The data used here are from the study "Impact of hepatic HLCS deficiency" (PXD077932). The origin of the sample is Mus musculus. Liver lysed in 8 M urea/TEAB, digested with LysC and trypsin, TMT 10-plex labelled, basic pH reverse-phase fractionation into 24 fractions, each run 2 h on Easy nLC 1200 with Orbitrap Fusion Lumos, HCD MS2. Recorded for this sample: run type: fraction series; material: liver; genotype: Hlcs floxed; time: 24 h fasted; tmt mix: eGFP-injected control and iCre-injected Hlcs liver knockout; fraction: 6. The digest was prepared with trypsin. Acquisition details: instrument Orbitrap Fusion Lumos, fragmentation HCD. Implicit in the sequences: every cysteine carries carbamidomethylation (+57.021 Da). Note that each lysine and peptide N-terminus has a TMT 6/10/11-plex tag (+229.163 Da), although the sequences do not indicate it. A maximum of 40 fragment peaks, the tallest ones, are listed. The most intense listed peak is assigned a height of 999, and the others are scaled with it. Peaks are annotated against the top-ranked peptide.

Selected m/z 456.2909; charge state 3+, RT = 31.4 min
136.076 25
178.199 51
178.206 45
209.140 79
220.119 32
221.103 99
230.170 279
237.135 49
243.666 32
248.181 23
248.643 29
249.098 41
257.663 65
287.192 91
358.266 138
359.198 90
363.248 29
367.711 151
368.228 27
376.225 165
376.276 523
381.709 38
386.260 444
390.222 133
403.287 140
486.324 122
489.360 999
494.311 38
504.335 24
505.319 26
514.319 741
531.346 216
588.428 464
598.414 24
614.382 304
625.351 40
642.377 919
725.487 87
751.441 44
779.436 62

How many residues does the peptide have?
Residues: 8.

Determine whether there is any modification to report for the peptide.
No, there is none to report.

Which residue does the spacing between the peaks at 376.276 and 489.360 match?
Here the gap is 113.084, a match for leucine or isoleucine (L/I) with its residue mass of 113.084.

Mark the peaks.
y1 +K at 376.276, y2 +L at 489.360, y3 +V at 588.428, y4 +H at 725.487, y4 2+ at 363.248, b1 +G at 287.192, b2 +V at 386.260, b3 +Q at 514.319, b4 +Q at 642.377, b5 +H at 779.436, b5 2+ at 390.222, b4-NH3 at 625.351, b5-NH3 2+ at 381.709, a2 at 358.266, a3 at 486.324, a4 at 614.382, a5 at 751.441, internal HV-CO at 209.140, internal HV at 237.135, intact tag at 230.170

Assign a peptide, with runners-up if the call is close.
GVQQHVLK (99%)

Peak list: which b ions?
b1, b2, b3, b4 and b5.

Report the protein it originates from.
Ras GTPase-activating protein 1 (Rasa1, E9PYG6), residues 1008 to 1015.

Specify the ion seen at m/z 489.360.
You are looking at y2 at m/z 489.360, which corresponds to the last 2 residues (LK), charge 1+.

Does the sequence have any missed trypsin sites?
No site was missed.